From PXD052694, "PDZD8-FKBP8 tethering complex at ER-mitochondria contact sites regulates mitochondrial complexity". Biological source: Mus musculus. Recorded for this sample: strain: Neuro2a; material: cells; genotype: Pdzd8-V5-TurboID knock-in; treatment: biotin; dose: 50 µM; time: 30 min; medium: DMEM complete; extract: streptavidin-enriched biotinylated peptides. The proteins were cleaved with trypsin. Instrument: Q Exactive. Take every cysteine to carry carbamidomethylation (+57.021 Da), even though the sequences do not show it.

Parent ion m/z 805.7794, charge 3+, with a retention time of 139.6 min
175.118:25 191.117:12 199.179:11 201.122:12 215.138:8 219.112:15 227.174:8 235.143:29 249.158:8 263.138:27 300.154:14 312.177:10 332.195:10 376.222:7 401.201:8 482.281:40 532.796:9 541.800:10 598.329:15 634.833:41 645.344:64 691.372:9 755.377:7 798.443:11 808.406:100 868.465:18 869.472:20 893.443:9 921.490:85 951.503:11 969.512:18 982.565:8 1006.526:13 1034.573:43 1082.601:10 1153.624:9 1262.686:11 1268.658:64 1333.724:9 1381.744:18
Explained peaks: 175.118 = y_1+ | 312.177 = y_2+ | 482.281 = y_4+ | 645.344 = y_5+ | 808.406 = y_6+ | 921.490 = y_7+ | 1034.573 = y_8+ | 1262.686 = y_10+ | 1333.724 = y_11+ | 263.138 = b_2+ | 376.222 = b_3+ | 755.377 = b_7+ | 868.465 = b_8+ | 969.512 = b_9+ | 1082.601 = b_10+ | 541.800 = b_10++ | 1153.624 = b_11+ | 1268.658 = b_12+ | 634.833 = b_12++ | 1381.744 = b_13+ | 691.372 = b_13++ | 951.503 = b_9-H2O+ | 532.796 = b_10-H2O++ | 235.143 = a_2+ | 199.179 = internal IL-CO | 215.138 = internal IT | 227.174 = internal IL | 300.154 = internal LAD | 401.201 = internal TLAD | 869.472 = b_8+ isotope
First choice: VYLAGHNITLADILLYYGLHR
Chance of being right: 99%
Alternative assignments: none in contention
Elemental formula: C114H175N29O29
Monoisotopic mass: 2414.3111 Da
Precursor mass error: +2.2 ppm
Bond coverage: 15 of 20
Source protein: Eukaryotic translation elongation factor 1 epsilon-1 (Eef1e1, Q9D1M4)
Observed mass: 2414.316 Da